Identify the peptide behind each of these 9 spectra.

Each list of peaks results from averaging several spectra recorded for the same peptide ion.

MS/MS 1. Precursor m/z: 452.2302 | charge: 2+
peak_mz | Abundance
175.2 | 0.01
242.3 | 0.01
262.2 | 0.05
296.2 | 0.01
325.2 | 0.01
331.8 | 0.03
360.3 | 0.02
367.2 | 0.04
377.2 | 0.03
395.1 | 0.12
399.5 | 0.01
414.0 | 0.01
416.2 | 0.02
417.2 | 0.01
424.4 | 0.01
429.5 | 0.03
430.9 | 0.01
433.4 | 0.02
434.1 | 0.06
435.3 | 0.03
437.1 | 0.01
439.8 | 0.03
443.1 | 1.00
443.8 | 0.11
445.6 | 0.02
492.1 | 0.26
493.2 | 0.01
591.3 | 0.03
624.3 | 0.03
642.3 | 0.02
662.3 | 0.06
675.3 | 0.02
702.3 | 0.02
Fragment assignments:
* 262.2 = y2
* 331.8 = y6²⁺
* 377.2 = y3
* 395.1 = b4-NH3
* 443.1 = p-H2O²⁺
* 492.1 = y4
* 493.2 = y4 13C
* 591.3 = y5
* 624.3 = b6-H2O
* 642.3 = b6
* 662.3 = y6
Proposed peptide: QIAVDDSR
P(correct): 0.99

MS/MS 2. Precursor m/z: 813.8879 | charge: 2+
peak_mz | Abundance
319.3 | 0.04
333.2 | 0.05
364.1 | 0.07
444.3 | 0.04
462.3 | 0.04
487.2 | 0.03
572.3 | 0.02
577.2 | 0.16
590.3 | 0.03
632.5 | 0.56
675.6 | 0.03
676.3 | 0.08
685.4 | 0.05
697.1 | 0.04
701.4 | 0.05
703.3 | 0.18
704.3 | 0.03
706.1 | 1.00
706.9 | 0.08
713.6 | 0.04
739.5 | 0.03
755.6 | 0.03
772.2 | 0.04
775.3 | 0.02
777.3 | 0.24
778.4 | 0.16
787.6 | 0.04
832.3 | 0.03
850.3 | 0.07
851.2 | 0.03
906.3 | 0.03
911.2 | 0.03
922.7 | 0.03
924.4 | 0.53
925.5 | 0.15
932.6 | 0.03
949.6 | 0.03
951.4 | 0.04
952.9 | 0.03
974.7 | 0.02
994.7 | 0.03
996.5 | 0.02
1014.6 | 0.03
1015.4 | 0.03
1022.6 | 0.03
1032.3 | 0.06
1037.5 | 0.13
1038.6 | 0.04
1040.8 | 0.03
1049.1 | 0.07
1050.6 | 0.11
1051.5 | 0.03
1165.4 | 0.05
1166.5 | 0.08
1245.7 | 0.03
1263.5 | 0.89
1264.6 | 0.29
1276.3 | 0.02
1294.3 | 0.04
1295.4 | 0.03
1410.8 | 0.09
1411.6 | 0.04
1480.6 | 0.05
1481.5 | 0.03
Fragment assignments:
* 333.2 = y2
* 364.1 = b3
* 462.3 = y3
* 572.3 = b5-H2O
* 577.2 = y4
* 590.3 = b5
* 632.5 = y10²⁺
* 676.3 = y5
* 685.4 = b6-H2O
* 703.3 = b6
* 704.3 = b6 13C
* 706.1 = y11²⁺
* 777.3 = y6
* 832.3 = b7-H2O
* 850.3 = b7
* 851.2 = b7 13C
* 906.3 = y7-H2O
* 924.4 = y7
* 925.5 = y7 13C
* 951.4 = b8
* 1037.5 = y8
* 1038.6 = y8 13C
* 1050.6 = b9
* 1051.5 = b9 13C
* 1165.4 = b10
* 1166.5 = y9
* 1263.5 = y10
* 1264.6 = y10 13C
* 1410.8 = y11
* 1480.6 = b12
* 1481.5 = b12 13C
Proposed peptide: SEFPEIFTVDEWK
P(correct): 0.99

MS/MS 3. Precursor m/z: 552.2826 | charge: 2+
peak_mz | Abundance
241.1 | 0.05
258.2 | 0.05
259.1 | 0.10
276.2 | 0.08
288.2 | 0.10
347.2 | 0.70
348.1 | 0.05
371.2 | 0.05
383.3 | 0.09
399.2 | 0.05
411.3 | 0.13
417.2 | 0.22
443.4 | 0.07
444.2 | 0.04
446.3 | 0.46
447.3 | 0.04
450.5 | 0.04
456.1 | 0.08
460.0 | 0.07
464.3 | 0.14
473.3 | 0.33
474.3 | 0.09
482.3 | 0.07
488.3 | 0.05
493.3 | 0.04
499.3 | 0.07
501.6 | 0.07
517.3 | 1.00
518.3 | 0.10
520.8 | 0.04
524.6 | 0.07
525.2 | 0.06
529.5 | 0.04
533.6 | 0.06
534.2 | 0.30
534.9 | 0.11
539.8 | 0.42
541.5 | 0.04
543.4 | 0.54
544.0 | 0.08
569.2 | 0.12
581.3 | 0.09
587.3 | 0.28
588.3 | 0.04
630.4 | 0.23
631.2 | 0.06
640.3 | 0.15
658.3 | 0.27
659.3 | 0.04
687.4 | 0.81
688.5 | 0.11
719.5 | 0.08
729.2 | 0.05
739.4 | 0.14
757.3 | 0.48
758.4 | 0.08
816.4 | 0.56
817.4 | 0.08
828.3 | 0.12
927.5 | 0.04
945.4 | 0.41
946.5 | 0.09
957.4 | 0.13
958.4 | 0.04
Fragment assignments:
* 258.2 = y2-H2O
* 259.1 = y2-NH3 or y5²⁺
* 276.2 = y2
* 288.2 = b3
* 347.2 = y3
* 399.2 = b4-H2O
* 417.2 = b4
* 446.3 = y4
* 447.3 = y4 13C
* 456.1 = b5-H2O
* 473.3 = y9²⁺
* 499.3 = y5-H2O
* 517.3 = y5
* 518.3 = y5 13C
* 543.4 = p-H2O²⁺
* 569.2 = b6-H2O
* 587.3 = b6
* 588.3 = b6 13C
* 630.4 = y6
* 640.3 = b7-H2O
* 658.3 = b7
* 659.3 = b7 13C
* 687.4 = y7
* 688.5 = y7 13C
* 739.4 = b8-H2O
* 757.3 = b8
* 758.4 = b8 13C
* 816.4 = y8
* 817.4 = y8 13C
* 828.3 = b9
* 927.5 = y9-H2O
* 945.4 = y9
* 946.5 = y9 13C
* 957.4 = b10
* 958.4 = b10 13C
Proposed peptide: SAEEGIAVAEK
P(correct): 0.99

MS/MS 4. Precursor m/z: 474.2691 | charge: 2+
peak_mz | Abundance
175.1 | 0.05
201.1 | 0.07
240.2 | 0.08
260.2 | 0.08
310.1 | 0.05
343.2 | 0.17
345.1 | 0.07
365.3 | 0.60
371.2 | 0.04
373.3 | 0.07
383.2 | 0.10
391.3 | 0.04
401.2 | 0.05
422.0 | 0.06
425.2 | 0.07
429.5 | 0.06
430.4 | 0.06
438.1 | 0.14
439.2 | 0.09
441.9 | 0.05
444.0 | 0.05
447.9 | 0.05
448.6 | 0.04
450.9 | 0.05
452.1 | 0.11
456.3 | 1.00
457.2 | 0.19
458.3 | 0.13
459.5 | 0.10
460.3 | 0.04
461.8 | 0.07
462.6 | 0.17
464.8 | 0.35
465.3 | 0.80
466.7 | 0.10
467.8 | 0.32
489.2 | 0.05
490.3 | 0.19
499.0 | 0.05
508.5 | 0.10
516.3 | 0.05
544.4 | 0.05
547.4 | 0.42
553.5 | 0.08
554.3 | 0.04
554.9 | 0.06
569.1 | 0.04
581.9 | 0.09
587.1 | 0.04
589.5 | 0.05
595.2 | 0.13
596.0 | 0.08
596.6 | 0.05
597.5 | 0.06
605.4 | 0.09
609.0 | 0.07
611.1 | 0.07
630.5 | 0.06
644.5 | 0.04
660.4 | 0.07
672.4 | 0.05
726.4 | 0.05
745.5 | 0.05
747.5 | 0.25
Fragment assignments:
* 175.1 = y1
* 201.1 = b2
* 260.2 = a3
* 343.2 = y3
* 365.3 = y7-H2O²⁺
* 373.3 = a4
* 383.2 = b4-H2O
* 401.2 = b4
* 465.3 = p-H2O²⁺
* 490.3 = y4
* 547.4 = y5
* 605.4 = b6
* 660.4 = y6
* 745.5 = a8
* 747.5 = y7
Proposed peptide: ISSLGFPAR
P(correct): 0.99

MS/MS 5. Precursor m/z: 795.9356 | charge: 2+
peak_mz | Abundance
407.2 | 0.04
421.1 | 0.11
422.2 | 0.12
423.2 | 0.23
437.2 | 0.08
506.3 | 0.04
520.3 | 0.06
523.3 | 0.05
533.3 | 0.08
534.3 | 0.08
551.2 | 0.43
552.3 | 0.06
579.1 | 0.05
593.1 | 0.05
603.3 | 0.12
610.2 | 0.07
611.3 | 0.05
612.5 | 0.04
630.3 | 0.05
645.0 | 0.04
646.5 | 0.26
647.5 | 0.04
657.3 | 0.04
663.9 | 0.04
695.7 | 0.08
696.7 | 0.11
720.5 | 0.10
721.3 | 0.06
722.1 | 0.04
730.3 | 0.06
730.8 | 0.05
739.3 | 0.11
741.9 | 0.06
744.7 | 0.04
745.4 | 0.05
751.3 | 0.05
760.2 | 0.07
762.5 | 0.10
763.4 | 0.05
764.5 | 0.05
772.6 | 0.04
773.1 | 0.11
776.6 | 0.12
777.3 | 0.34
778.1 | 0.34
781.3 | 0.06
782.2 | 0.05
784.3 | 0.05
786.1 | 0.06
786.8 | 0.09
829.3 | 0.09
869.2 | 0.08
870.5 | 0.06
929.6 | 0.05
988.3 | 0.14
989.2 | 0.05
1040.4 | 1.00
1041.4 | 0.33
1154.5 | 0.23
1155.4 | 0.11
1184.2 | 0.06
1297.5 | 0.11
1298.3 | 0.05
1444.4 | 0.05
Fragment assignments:
* 407.2 = y3
* 437.2 = b4
* 506.3 = y4
* 523.3 = a5
* 533.3 = b5-H2O
* 551.2 = b5
* 552.3 = b5 13C
* 603.3 = y5
* 630.3 = b6-H2O
* 646.5 = y11²⁺
* 695.7 = y12²⁺
* 739.3 = y13²⁺
* 745.4 = b7-NH3
* 762.5 = b7
* 763.4 = b7 13C
* 786.8 = p-H2O²⁺
* 829.3 = y7
* 988.3 = b9
* 989.2 = b9 13C
* 1040.4 = y9
* 1041.4 = y9 13C
* 1154.5 = y10
* 1155.4 = y10 13C
* 1297.5 = b12
* 1298.3 = b12 13C
Proposed peptide: ISVHNPNPEPVIFK
P(correct): 0.99

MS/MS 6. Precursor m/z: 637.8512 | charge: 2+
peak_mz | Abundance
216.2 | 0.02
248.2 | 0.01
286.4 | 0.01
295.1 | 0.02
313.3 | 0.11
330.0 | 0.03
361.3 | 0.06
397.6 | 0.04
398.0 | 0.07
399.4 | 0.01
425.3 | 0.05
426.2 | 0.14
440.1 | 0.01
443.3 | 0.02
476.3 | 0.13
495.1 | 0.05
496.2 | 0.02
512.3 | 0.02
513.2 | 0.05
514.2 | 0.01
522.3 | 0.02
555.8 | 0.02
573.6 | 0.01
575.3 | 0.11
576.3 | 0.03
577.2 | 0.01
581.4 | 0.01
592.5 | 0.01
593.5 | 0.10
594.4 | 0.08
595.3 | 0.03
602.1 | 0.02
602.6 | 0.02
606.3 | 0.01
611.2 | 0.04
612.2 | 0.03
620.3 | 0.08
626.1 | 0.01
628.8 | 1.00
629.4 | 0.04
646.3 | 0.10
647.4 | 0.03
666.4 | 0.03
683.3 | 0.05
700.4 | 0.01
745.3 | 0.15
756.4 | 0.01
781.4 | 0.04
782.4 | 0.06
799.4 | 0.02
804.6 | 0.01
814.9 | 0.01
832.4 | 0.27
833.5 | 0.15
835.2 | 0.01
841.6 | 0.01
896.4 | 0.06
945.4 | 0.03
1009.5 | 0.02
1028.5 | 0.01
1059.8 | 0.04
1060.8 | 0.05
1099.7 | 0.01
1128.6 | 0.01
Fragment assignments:
* 313.3 = b3-NH3
* 330.0 = b3
* 361.3 = y3
* 425.3 = b4-H2O
* 426.2 = b4-NH3
* 443.3 = b4
* 476.3 = y4
* 512.3 = b5-H2O
* 513.2 = b5-NH3
* 514.2 = b5-NH3 13C
* 575.3 = y5
* 576.3 = y5 13C
* 611.2 = b6-H2O
* 628.8 = p-H2O²⁺
* 646.3 = y6
* 647.4 = y6 13C
* 683.3 = b7-NH3
* 745.3 = y7
* 781.4 = b8-H2O
* 782.4 = b8-NH3
* 832.4 = y8
* 833.5 = y8 13C
* 896.4 = b9-H2O
Proposed peptide: QSNLSVAVDLTK
P(correct): 0.99

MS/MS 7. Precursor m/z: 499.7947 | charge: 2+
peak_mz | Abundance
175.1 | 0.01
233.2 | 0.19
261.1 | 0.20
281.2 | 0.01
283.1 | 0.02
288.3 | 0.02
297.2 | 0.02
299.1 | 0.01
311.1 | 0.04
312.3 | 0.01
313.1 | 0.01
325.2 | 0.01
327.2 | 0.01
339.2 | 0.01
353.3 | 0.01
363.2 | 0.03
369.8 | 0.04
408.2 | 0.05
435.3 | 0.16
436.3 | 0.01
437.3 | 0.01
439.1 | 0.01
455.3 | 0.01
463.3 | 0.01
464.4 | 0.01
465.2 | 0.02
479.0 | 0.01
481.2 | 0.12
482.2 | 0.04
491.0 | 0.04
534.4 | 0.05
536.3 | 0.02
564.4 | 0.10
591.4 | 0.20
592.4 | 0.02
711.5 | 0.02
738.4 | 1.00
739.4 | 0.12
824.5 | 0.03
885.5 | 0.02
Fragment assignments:
* 233.2 = a2
* 261.1 = b2
* 369.8 = y6²⁺
* 408.2 = b3
* 435.3 = y3
* 436.3 = y3 13C
* 465.2 = b4
* 491.0 = p-H2O²⁺
* 534.4 = y4
* 536.3 = a5
* 564.4 = b5
* 591.4 = y5
* 592.4 = y5 13C
* 711.5 = b6
* 738.4 = y6
* 739.4 = y6 13C
* 824.5 = b7
* 885.5 = y7
Proposed peptide: LFFGVFLR
P(correct): 0.99

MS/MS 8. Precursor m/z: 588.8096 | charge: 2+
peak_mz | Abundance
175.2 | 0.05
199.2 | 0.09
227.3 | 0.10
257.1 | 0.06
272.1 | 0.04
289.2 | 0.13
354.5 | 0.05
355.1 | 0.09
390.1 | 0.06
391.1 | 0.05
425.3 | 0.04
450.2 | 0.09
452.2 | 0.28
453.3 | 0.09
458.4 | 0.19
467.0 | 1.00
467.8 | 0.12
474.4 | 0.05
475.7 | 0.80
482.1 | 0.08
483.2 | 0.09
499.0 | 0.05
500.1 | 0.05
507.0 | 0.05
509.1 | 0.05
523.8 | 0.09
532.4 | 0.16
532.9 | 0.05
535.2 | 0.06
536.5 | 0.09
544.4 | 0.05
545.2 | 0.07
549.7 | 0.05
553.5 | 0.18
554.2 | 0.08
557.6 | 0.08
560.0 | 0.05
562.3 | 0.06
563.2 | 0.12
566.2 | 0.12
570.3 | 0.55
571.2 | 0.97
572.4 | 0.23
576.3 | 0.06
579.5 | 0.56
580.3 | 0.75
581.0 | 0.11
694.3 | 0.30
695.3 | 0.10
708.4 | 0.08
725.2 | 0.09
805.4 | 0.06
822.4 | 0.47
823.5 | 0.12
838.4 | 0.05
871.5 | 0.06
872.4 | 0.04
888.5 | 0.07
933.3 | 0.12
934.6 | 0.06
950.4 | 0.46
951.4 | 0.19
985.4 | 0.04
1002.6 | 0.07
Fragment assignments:
* 175.2 = y1
* 199.2 = a2
* 227.3 = b2
* 272.1 = y2-NH3
* 289.2 = y2
* 355.1 = b3
* 452.2 = y3
* 453.3 = y3 13C
* 475.7 = y7²⁺
* 483.2 = b4
* 532.4 = y8²⁺
* 562.3 = y4-H2O
* 563.2 = y4-NH3
* 579.5 = p-H2O²⁺
* 580.3 = y4
* 694.3 = y5
* 695.3 = y5 13C
* 708.4 = b6-NH3
* 805.4 = y6-NH3
* 822.4 = y6
* 823.5 = y6 13C
* 871.5 = b7-NH3
* 888.5 = b7
* 950.4 = y7
* 951.4 = y7 13C
* 985.4 = b8-NH3
* 1002.6 = b8
Proposed peptide: IIQQNQYNR
P(correct): 0.99

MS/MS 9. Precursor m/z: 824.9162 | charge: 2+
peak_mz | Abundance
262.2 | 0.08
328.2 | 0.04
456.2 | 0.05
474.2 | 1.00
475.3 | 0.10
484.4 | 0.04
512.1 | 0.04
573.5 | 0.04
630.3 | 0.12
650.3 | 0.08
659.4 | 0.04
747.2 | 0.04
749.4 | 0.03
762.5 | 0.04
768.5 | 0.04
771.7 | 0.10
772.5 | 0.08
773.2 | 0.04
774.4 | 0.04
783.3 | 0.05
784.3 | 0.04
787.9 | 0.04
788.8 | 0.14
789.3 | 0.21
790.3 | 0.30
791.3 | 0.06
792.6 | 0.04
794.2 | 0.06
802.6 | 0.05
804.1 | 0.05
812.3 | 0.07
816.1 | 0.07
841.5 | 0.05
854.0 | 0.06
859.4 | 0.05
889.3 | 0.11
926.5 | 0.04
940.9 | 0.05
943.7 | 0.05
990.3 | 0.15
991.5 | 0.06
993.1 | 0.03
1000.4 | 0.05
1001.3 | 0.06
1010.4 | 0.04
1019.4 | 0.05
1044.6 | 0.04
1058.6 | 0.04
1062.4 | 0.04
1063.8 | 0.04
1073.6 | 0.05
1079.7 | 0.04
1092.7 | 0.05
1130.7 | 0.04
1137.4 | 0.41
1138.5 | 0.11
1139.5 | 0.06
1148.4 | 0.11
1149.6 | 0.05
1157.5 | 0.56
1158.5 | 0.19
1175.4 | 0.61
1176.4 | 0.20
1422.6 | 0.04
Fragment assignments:
* 262.2 = y2
* 456.2 = y4-H2O
* 474.2 = y4
* 475.3 = y4 13C
* 512.1 = b5
* 630.3 = y6
* 659.4 = b6
* 768.5 = y14²⁺
* 773.2 = y7-NH3
* 790.3 = y7
* 791.3 = y7 13C
* 841.5 = b8-H2O
* 859.4 = b8
* 889.3 = y8
* 990.3 = y9
* 1001.3 = b9-H2O
* 1019.4 = b9
* 1058.6 = b10-H2O
* 1137.4 = y10
* 1138.5 = y10 13C
* 1157.5 = b11-H2O
* 1158.5 = b11-H2O 13C
* 1175.4 = b11
* 1176.4 = b11 13C
* 1422.6 = y13
Proposed peptide: ILDGIFTVC(cam)GVPDDK
P(correct): 0.99

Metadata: Sample organism: Schizosaccharomyces pombe. For these spectra the fragmentation method was CID. Expect fragment mass errors of up to 0.5 m/z.